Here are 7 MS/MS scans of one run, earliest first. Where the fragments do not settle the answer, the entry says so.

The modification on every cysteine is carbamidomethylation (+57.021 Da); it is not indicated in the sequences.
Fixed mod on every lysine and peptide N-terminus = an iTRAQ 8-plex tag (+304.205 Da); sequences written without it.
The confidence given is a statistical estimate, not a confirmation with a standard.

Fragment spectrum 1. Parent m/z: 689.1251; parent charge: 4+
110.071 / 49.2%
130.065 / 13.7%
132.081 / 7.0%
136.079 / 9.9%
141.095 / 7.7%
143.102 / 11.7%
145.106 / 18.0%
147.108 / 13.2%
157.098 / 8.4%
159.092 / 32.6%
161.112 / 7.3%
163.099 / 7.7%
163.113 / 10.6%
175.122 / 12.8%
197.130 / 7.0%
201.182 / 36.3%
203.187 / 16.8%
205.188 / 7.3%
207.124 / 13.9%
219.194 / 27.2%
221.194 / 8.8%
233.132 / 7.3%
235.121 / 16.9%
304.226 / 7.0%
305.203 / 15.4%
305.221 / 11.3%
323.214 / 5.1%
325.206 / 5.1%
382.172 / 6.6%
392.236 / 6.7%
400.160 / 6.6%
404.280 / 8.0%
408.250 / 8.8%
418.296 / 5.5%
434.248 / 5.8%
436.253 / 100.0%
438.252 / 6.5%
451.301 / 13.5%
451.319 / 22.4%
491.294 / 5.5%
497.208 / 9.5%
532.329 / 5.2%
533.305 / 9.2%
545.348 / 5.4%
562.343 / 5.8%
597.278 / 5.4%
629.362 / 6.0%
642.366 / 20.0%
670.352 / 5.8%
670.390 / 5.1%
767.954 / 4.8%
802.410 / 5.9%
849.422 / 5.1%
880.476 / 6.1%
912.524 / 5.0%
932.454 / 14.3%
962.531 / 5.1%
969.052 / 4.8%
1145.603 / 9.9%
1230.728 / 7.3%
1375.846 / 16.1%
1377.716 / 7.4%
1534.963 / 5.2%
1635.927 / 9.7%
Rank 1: MPHFDWTGTLRPYPISVK (90%)
Chemical formula: C115[13C]14H197N31[15N]2O31S
Intensity explained: 35%
Interpreted peaks:
110.071 / 49.2% "imm H"
130.065 / 13.7% "n/a"
132.081 / 7.0% "n/a"
136.079 / 9.9% "n/a"
141.095 / 7.7% "n/a"
143.102 / 11.7% "n/a"
145.106 / 18.0% "n/a"
147.108 / 13.2% "n/a"
157.098 / 8.4% "n/a"
159.092 / 32.6% "imm W"
161.112 / 7.3% "n/a"
163.099 / 7.7% "n/a"
163.113 / 10.6% "n/a"
175.122 / 12.8% "n/a"
197.130 / 7.0% "n/a"
201.182 / 36.3% "n/a"
203.187 / 16.8% "n/a"
205.188 / 7.3% "n/a"
207.124 / 13.9% "n/a"
219.194 / 27.2% "n/a"
221.194 / 8.8% "n/a"
233.132 / 7.3% "n/a"
235.121 / 16.9% "n/a"
304.226 / 7.0% "n/a"
305.203 / 15.4% "n/a"
305.221 / 11.3% "n/a"
323.214 / 5.1% "n/a"
325.206 / 5.1% "n/a"
382.172 / 6.6% "n/a"
392.236 / 6.7% "n/a"
400.160 / 6.6% "internal HFD"
404.280 / 8.0% "n/a"
408.250 / 8.8% "n/a"
418.296 / 5.5% "n/a"
434.248 / 5.8% "n/a"
436.253 / 100.0% "b1"
438.252 / 6.5% "n/a"
451.301 / 13.5% "n/a"
451.319 / 22.4% "y1"
491.294 / 5.5% "n/a"
497.208 / 9.5% "n/a"
532.329 / 5.2% "n/a"
533.305 / 9.2% "b2"
545.348 / 5.4% "n/a"
562.343 / 5.8% "n/a"
597.278 / 5.4% "n/a"
629.362 / 6.0% "n/a"
642.366 / 20.0% "a3"
670.352 / 5.8% "b3"
670.390 / 5.1% "n/a"
767.954 / 4.8% "y11^2+"
802.410 / 5.9% "n/a"
849.422 / 5.1% "n/a"
880.476 / 6.1% "n/a"
912.524 / 5.0% "n/a"
932.454 / 14.3% "b5"
962.531 / 5.1% "n/a"
969.052 / 4.8% "y14^2+"
1145.603 / 9.9% "n/a"
1230.728 / 7.3% "n/a"
1375.846 / 16.1% "n/a"
1377.716 / 7.4% "n/a"
1534.963 / 5.2% "n/a"
1635.927 / 9.7% "n/a"

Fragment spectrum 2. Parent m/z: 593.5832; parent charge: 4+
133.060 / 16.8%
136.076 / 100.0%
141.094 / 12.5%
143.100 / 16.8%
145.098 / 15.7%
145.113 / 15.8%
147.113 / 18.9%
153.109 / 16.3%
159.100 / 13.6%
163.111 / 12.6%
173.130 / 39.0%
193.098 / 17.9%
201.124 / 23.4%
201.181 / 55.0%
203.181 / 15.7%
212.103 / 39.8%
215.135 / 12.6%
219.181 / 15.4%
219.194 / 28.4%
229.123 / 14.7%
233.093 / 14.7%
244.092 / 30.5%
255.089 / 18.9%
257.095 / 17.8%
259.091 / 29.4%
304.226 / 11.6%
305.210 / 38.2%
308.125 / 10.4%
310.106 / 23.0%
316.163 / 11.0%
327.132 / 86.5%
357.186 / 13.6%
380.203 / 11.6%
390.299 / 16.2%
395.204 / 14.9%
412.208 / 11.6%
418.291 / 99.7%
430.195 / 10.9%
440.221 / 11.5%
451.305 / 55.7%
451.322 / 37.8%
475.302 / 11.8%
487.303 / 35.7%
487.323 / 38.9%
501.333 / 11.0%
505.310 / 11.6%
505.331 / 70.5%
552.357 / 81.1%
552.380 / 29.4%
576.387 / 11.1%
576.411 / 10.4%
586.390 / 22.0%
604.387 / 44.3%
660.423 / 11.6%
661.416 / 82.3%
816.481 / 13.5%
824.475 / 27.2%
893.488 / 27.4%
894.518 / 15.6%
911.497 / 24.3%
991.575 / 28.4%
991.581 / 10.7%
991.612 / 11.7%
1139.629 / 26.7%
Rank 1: LSVGYSLDQIPNDITK (99%)
Chemical formula: C92[13C]14H175N25[15N]2O33
Intensity explained: 54%
Interpreted peaks:
133.060 / 16.8% "n/a"
136.076 / 100.0% "imm Y"
141.094 / 12.5% "n/a"
143.100 / 16.8% "n/a"
145.098 / 15.7% "n/a"
145.113 / 15.8% "n/a"
147.113 / 18.9% "n/a"
153.109 / 16.3% "n/a"
159.100 / 13.6% "n/a"
163.111 / 12.6% "n/a"
173.130 / 39.0% "internal SL-CO"
193.098 / 17.9% "n/a"
201.124 / 23.4% "internal SL"
201.181 / 55.0% "n/a"
203.181 / 15.7% "n/a"
212.103 / 39.8% "internal PN"
215.135 / 12.6% "n/a"
219.181 / 15.4% "n/a"
219.194 / 28.4% "n/a"
229.123 / 14.7% "n/a"
233.093 / 14.7% "n/a"
244.092 / 30.5% "internal DQ"
255.089 / 18.9% "n/a"
257.095 / 17.8% "n/a"
259.091 / 29.4% "n/a"
304.226 / 11.6% "n/a"
305.210 / 38.2% "tag ion"
308.125 / 10.4% "internal GYS"
310.106 / 23.0% "n/a"
316.163 / 11.0% "n/a"
327.132 / 86.5% "n/a"
357.186 / 13.6% "n/a"
380.203 / 11.6% "n/a"
390.299 / 16.2% "a1"
395.204 / 14.9% "n/a"
412.208 / 11.6% "n/a"
418.291 / 99.7% "b1"
430.195 / 10.9% "n/a"
440.221 / 11.5% "n/a"
451.305 / 55.7% "n/a"
451.322 / 37.8% "y1"
475.302 / 11.8% "n/a"
487.303 / 35.7% "n/a"
487.323 / 38.9% "b2-H2O"
501.333 / 11.0% "n/a"
505.310 / 11.6% "n/a"
505.331 / 70.5% "b2"
552.357 / 81.1% "y2"
552.380 / 29.4% "n/a"
576.387 / 11.1% "n/a"
576.411 / 10.4% "a3"
586.390 / 22.0% "b3-H2O"
604.387 / 44.3% "b3"
660.423 / 11.6% "n/a"
661.416 / 82.3% "b4"
816.481 / 13.5% "n/a"
824.475 / 27.2% "b5"
893.488 / 27.4% "b6-H2O"
894.518 / 15.6% "y5"
911.497 / 24.3% "b6"
991.575 / 28.4% "y6"
991.581 / 10.7% "n/a"
991.612 / 11.7% "n/a"
1139.629 / 26.7% "b8"

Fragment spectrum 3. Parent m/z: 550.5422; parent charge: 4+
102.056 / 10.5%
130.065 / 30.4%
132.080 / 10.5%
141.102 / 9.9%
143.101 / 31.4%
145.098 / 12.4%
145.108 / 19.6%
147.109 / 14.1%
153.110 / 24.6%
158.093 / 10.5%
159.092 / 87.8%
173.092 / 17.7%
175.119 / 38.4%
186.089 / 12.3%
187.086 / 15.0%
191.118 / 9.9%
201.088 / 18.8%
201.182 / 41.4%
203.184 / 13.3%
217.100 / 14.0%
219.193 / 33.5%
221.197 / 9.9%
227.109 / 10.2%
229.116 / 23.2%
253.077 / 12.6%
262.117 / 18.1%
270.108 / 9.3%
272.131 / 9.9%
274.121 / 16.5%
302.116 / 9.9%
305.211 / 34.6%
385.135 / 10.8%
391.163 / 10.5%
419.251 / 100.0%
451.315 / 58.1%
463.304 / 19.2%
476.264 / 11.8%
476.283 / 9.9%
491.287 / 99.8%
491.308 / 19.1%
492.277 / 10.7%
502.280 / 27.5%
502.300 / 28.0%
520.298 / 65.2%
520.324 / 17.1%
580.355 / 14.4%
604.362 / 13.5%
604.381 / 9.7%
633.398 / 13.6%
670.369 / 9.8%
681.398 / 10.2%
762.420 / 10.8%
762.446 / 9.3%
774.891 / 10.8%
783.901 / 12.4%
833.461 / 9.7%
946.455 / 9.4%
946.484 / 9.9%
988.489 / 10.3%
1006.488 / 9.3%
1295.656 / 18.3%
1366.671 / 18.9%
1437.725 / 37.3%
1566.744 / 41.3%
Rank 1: NTLEAAFNAEFNEIRR (75%) / anything else (25%)
Interpreted peaks:
102.056 / 10.5% "imm E"
130.065 / 30.4% "n/a"
132.080 / 10.5% "n/a"
141.102 / 9.9% "n/a"
143.101 / 31.4% "n/a"
145.098 / 12.4% "n/a"
145.108 / 19.6% "n/a"
147.109 / 14.1% "n/a"
153.110 / 24.6% "n/a"
158.093 / 10.5% "y1-NH3"
159.092 / 87.8% "n/a"
173.092 / 17.7% "n/a"
175.119 / 38.4% "y1"
186.089 / 12.3% "n/a"
187.086 / 15.0% "n/a"
191.118 / 9.9% "n/a"
201.088 / 18.8% "n/a"
201.182 / 41.4% "n/a"
203.184 / 13.3% "n/a"
217.100 / 14.0% "n/a"
219.193 / 33.5% "n/a"
221.197 / 9.9% "n/a"
227.109 / 10.2% "n/a"
229.116 / 23.2% "n/a"
253.077 / 12.6% "n/a"
262.117 / 18.1% "n/a"
270.108 / 9.3% "n/a"
272.131 / 9.9% "n/a"
274.121 / 16.5% "n/a"
302.116 / 9.9% "n/a"
305.211 / 34.6% "tag ion"
385.135 / 10.8% "n/a"
391.163 / 10.5% "n/a"
419.251 / 100.0% "b1"
451.315 / 58.1% "n/a"
463.304 / 19.2% "n/a"
476.264 / 11.8% "n/a"
476.283 / 9.9% "n/a"
491.287 / 99.8% "n/a"
491.308 / 19.1% "n/a"
492.277 / 10.7% "n/a"
502.280 / 27.5% "n/a"
502.300 / 28.0% "b2-H2O"
520.298 / 65.2% "b2"
520.324 / 17.1% "n/a"
580.355 / 14.4% "n/a"
604.362 / 13.5% "n/a"
604.381 / 9.7% "n/a"
633.398 / 13.6% "b3"
670.369 / 9.8% "y5-NH3"
681.398 / 10.2% "n/a"
762.420 / 10.8% "b4"
762.446 / 9.3% "n/a"
774.891 / 10.8% "y13-H2O^2+"
783.901 / 12.4% "y13^2+"
833.461 / 9.7% "b5"
946.455 / 9.4% "n/a"
946.484 / 9.9% "y7-NH3"
988.489 / 10.3% "n/a"
1006.488 / 9.3% "n/a"
1295.656 / 18.3% "y10"
1366.671 / 18.9% "y11"
1437.725 / 37.3% "y12"
1566.744 / 41.3% "y13"

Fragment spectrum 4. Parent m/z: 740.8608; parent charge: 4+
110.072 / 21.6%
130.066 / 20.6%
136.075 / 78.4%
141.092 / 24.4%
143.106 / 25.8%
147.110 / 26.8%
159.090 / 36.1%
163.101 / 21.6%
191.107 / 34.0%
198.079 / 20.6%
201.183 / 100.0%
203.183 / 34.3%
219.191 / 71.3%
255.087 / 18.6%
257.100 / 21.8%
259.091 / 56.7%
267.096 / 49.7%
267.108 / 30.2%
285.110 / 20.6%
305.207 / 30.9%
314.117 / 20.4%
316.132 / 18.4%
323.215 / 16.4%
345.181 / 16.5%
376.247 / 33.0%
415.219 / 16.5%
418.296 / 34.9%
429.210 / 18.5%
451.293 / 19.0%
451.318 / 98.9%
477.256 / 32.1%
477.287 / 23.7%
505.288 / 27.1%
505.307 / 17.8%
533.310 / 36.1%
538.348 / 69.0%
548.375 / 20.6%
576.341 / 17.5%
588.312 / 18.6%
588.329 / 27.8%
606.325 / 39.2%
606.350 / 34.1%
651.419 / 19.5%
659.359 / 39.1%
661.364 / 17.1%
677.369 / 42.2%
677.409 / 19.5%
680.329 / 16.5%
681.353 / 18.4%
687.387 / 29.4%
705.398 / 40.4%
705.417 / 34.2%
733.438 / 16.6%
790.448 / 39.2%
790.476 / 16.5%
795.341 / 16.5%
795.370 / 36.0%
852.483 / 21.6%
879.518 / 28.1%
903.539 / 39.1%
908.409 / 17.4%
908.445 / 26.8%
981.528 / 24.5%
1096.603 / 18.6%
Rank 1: AETVFEGDGGGYYAWSSPMLSK (90%)
Chemical formula: C120[13C]14H198N30[15N]2O41S
Intensity explained: 29%
Interpreted peaks:
110.072 / 21.6% "n/a"
130.066 / 20.6% "n/a"
136.075 / 78.4% "imm Y"
141.092 / 24.4% "n/a"
143.106 / 25.8% "n/a"
147.110 / 26.8% "n/a"
159.090 / 36.1% "imm W"
163.101 / 21.6% "n/a"
191.107 / 34.0% "n/a"
198.079 / 20.6% "n/a"
201.183 / 100.0% "n/a"
203.183 / 34.3% "n/a"
219.191 / 71.3% "n/a"
255.087 / 18.6% "n/a"
257.100 / 21.8% "n/a"
259.091 / 56.7% "n/a"
267.096 / 49.7% "n/a"
267.108 / 30.2% "n/a"
285.110 / 20.6% "n/a"
305.207 / 30.9% "n/a"
314.117 / 20.4% "n/a"
316.132 / 18.4% "internal SPM"
323.215 / 16.4% "n/a"
345.181 / 16.5% "n/a"
376.247 / 33.0% "b1"
415.219 / 16.5% "n/a"
418.296 / 34.9% "n/a"
429.210 / 18.5% "n/a"
451.293 / 19.0% "n/a"
451.318 / 98.9% "y1"
477.256 / 32.1% "n/a"
477.287 / 23.7% "n/a"
505.288 / 27.1% "b2"
505.307 / 17.8% "n/a"
533.310 / 36.1% "n/a"
538.348 / 69.0% "y2"
548.375 / 20.6% "n/a"
576.341 / 17.5% "n/a"
588.312 / 18.6% "n/a"
588.329 / 27.8% "b3-H2O"
606.325 / 39.2% "n/a"
606.350 / 34.1% "b3"
651.419 / 19.5% "n/a"
659.359 / 39.1% "n/a"
661.364 / 17.1% "n/a"
677.369 / 42.2% "n/a"
677.409 / 19.5% "a4"
680.329 / 16.5% "n/a"
681.353 / 18.4% "n/a"
687.387 / 29.4% "b4-H2O"
705.398 / 40.4% "n/a"
705.417 / 34.2% "b4"
733.438 / 16.6% "n/a"
790.448 / 39.2% "n/a"
790.476 / 16.5% "n/a"
795.341 / 16.5% "n/a"
795.370 / 36.0% "n/a"
852.483 / 21.6% "b5"
879.518 / 28.1% "y5"
903.539 / 39.1% "n/a"
908.409 / 17.4% "n/a"
908.445 / 26.8% "n/a"
981.528 / 24.5% "b6"
1096.603 / 18.6% "n/a"

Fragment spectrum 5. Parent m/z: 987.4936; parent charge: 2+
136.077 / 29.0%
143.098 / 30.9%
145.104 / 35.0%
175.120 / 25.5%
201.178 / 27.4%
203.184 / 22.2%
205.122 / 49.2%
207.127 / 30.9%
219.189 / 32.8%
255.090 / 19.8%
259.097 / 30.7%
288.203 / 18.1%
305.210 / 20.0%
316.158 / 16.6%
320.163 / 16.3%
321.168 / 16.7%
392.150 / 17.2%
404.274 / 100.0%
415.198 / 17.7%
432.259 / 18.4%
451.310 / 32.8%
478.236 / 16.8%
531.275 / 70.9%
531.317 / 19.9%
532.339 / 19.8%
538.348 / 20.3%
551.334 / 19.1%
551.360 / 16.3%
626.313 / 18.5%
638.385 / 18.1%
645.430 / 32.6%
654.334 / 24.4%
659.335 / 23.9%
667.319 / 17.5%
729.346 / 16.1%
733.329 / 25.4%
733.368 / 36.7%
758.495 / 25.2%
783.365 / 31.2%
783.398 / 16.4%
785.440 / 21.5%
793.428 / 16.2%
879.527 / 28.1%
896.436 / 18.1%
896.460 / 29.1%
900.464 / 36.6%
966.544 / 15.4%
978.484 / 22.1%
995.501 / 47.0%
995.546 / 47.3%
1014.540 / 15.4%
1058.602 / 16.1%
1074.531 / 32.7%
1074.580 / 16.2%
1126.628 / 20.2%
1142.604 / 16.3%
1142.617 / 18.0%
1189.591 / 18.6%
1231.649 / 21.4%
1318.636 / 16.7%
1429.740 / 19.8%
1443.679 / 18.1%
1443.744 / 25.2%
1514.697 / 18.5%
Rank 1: VFSFDLLDSDGGEIR (99%)
Chemical formula: C81[13C]7H136N21[15N]O29
Intensity explained: 26%
Interpreted peaks:
136.077 / 29.0% "n/a"
143.098 / 30.9% "n/a"
145.104 / 35.0% "n/a"
175.120 / 25.5% "y1"
201.178 / 27.4% "n/a"
203.184 / 22.2% "n/a"
205.122 / 49.2% "n/a"
207.127 / 30.9% "n/a"
219.189 / 32.8% "n/a"
255.090 / 19.8% "n/a"
259.097 / 30.7% "n/a"
288.203 / 18.1% "y2"
305.210 / 20.0% "tag ion"
316.158 / 16.6% "n/a"
320.163 / 16.3% "n/a"
321.168 / 16.7% "n/a"
392.150 / 17.2% "n/a"
404.274 / 100.0% "b1"
415.198 / 17.7% "n/a"
432.259 / 18.4% "n/a"
451.310 / 32.8% "n/a"
478.236 / 16.8% "n/a"
531.275 / 70.9% "n/a"
531.317 / 19.9% "n/a"
532.339 / 19.8% "n/a"
538.348 / 20.3% "n/a"
551.334 / 19.1% "n/a"
551.360 / 16.3% "b2"
626.313 / 18.5% "n/a"
638.385 / 18.1% "b3"
645.430 / 32.6% "n/a"
654.334 / 24.4% "n/a"
659.335 / 23.9% "n/a"
667.319 / 17.5% "n/a"
729.346 / 16.1% "n/a"
733.329 / 25.4% "n/a"
733.368 / 36.7% "n/a"
758.495 / 25.2% "n/a"
783.365 / 31.2% "n/a"
783.398 / 16.4% "n/a"
785.440 / 21.5% "b4"
793.428 / 16.2% "n/a"
879.527 / 28.1% "n/a"
896.436 / 18.1% "n/a"
896.460 / 29.1% "n/a"
900.464 / 36.6% "b5"
966.544 / 15.4% "n/a"
978.484 / 22.1% "n/a"
995.501 / 47.0% "n/a"
995.546 / 47.3% "b6-H2O"
1014.540 / 15.4% "n/a"
1058.602 / 16.1% "n/a"
1074.531 / 32.7% "y10"
1074.580 / 16.2% "n/a"
1126.628 / 20.2% "b7"
1142.604 / 16.3% "n/a"
1142.617 / 18.0% "n/a"
1189.591 / 18.6% "y11"
1231.649 / 21.4% "n/a"
1318.636 / 16.7% "y12-H2O"
1429.740 / 19.8% "n/a"
1443.679 / 18.1% "n/a"
1443.744 / 25.2% "b10"
1514.697 / 18.5% "n/a"

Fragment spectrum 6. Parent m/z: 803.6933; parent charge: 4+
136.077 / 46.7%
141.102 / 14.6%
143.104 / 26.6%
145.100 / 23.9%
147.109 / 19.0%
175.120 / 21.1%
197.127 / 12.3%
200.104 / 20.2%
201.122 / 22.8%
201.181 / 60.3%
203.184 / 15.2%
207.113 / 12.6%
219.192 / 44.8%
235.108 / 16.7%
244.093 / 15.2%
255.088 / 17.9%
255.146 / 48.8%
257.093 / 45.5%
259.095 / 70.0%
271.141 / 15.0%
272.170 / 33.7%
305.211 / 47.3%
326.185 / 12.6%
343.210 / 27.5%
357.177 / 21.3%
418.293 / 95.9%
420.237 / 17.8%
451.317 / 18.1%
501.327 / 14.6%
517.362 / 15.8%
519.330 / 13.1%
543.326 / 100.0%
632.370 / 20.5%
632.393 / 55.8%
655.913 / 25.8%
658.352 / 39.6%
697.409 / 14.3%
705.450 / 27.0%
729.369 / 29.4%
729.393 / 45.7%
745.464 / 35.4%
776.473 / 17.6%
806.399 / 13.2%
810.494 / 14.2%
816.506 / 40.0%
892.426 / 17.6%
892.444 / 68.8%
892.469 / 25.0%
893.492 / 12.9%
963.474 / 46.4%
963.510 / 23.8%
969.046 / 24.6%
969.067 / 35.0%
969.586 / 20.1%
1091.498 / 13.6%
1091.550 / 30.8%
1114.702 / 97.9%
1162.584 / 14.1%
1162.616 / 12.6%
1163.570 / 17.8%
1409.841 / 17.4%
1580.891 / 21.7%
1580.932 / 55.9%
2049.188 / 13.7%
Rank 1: LTYKPVVGNLQDIAQAYADSLAPR (99%)
Chemical formula: C131[13C]14H235N37[15N]2O42
Intensity explained: 55%
Interpreted peaks:
136.077 / 46.7% "imm Y"
141.102 / 14.6% "n/a"
143.104 / 26.6% "n/a"
145.100 / 23.9% "n/a"
147.109 / 19.0% "n/a"
175.120 / 21.1% "y1"
197.127 / 12.3% "internal PV"
200.104 / 20.2% "internal AQ"
201.122 / 22.8% "internal SL"
201.181 / 60.3% "n/a"
203.184 / 15.2% "n/a"
207.113 / 12.6% "internal AY-CO"
219.192 / 44.8% "n/a"
235.108 / 16.7% "internal AY"
244.093 / 15.2% "internal QD"
255.088 / 17.9% "n/a"
255.146 / 48.8% "y2-NH3"
257.093 / 45.5% "n/a"
259.095 / 70.0% "n/a"
271.141 / 15.0% "internal VGN"
272.170 / 33.7% "y2"
305.211 / 47.3% "tag ion"
326.185 / 12.6% "y3-NH3"
343.210 / 27.5% "y3"
357.177 / 21.3% "internal LQD"
418.293 / 95.9% "b1"
420.237 / 17.8% "n/a"
451.317 / 18.1% "n/a"
501.327 / 14.6% "b2-H2O"
517.362 / 15.8% "n/a"
519.330 / 13.1% "n/a"
543.326 / 100.0% "y5"
632.370 / 20.5% "n/a"
632.393 / 55.8% "n/a"
655.913 / 25.8% "b6^2+"
658.352 / 39.6% "y6"
697.409 / 14.3% "n/a"
705.450 / 27.0% "b7^2+"
729.369 / 29.4% "n/a"
729.393 / 45.7% "y7"
745.464 / 35.4% "n/a"
776.473 / 17.6% "n/a"
806.399 / 13.2% "n/a"
810.494 / 14.2% "n/a"
816.506 / 40.0% "n/a"
892.426 / 17.6% "n/a"
892.444 / 68.8% "y8"
892.469 / 25.0% "n/a"
893.492 / 12.9% "n/a"
963.474 / 46.4% "y9"
963.510 / 23.8% "n/a"
969.046 / 24.6% "n/a"
969.067 / 35.0% "b12^2+"
969.586 / 20.1% "n/a"
1091.498 / 13.6% "n/a"
1091.550 / 30.8% "y10"
1114.702 / 97.9% "b4"
1162.584 / 14.1% "y11"
1162.616 / 12.6% "n/a"
1163.570 / 17.8% "n/a"
1409.841 / 17.4% "n/a"
1580.891 / 21.7% "n/a"
1580.932 / 55.9% "b9"
2049.188 / 13.7% "n/a"

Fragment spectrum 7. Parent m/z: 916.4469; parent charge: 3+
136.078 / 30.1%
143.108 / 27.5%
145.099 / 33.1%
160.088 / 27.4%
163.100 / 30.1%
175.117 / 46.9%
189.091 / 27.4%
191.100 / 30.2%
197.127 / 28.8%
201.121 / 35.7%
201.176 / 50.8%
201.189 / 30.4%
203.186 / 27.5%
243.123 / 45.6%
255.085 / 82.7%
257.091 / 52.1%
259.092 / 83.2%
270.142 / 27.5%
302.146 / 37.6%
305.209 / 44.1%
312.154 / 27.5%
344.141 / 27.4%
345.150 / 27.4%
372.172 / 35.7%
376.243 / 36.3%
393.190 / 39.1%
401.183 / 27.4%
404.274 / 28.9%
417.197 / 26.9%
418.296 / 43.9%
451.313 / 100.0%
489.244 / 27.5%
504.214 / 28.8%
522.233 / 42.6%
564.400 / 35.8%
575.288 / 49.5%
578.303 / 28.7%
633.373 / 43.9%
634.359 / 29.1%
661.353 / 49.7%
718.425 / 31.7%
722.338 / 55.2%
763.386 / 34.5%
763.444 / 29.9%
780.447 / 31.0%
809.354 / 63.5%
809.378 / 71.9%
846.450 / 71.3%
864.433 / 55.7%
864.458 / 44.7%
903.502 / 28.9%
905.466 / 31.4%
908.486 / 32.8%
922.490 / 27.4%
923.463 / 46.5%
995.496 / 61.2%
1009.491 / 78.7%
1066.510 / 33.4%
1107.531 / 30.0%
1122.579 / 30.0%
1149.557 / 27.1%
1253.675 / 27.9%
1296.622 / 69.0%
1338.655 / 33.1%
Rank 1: TLDETMATEIESLSLSSLESMR (98%)
Chemical formula: C107[13C]7H195N28[15N]O44S2
Intensity explained: 28%
Interpreted peaks:
136.078 / 30.1% "n/a"
143.108 / 27.5% "n/a"
145.099 / 33.1% "n/a"
160.088 / 27.4% "n/a"
163.100 / 30.1% "n/a"
175.117 / 46.9% "y1"
189.091 / 27.4% "n/a"
191.100 / 30.2% "n/a"
197.127 / 28.8% "n/a"
201.121 / 35.7% "n/a"
201.176 / 50.8% "n/a"
201.189 / 30.4% "n/a"
203.186 / 27.5% "n/a"
243.123 / 45.6% "n/a"
255.085 / 82.7% "n/a"
257.091 / 52.1% "n/a"
259.092 / 83.2% "n/a"
270.142 / 27.5% "n/a"
302.146 / 37.6% "n/a"
305.209 / 44.1% "tag ion"
312.154 / 27.5% "n/a"
344.141 / 27.4% "n/a"
345.150 / 27.4% "n/a"
372.172 / 35.7% "internal EIE"
376.243 / 36.3% "n/a"
393.190 / 39.1% "y3"
401.183 / 27.4% "n/a"
404.274 / 28.9% "n/a"
417.197 / 26.9% "internal ESLS"
418.296 / 43.9% "n/a"
451.313 / 100.0% "n/a"
489.244 / 27.5% "n/a"
504.214 / 28.8% "n/a"
522.233 / 42.6% "y4"
564.400 / 35.8% "n/a"
575.288 / 49.5% "n/a"
578.303 / 28.7% "n/a"
633.373 / 43.9% "n/a"
634.359 / 29.1% "n/a"
661.353 / 49.7% "n/a"
718.425 / 31.7% "n/a"
722.338 / 55.2% "n/a"
763.386 / 34.5% "n/a"
763.444 / 29.9% "n/a"
780.447 / 31.0% "n/a"
809.354 / 63.5% "n/a"
809.378 / 71.9% "y7"
846.450 / 71.3% "b5-H2O"
864.433 / 55.7% "n/a"
864.458 / 44.7% "b5"
903.502 / 28.9% "n/a"
905.466 / 31.4% "n/a"
908.486 / 32.8% "n/a"
922.490 / 27.4% "n/a"
923.463 / 46.5% "n/a"
995.496 / 61.2% "b6"
1009.491 / 78.7% "y9"
1066.510 / 33.4% "n/a"
1107.531 / 30.0% "n/a"
1122.579 / 30.0% "y10"
1149.557 / 27.1% "b8-H2O"
1253.675 / 27.9% "n/a"
1296.622 / 69.0% "b9"
1338.655 / 33.1% "y12"

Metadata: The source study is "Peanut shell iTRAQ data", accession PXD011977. Sample origin: Arachis hypogaea. Experimental condition: run type: fraction series; material: shell; extract: high-pH reversed-phase peptide fraction; itraq channels: mixed treatment conditions. Cleaved with trypsin. The mass spectrometer used for acquisition was TripleTOF 5600.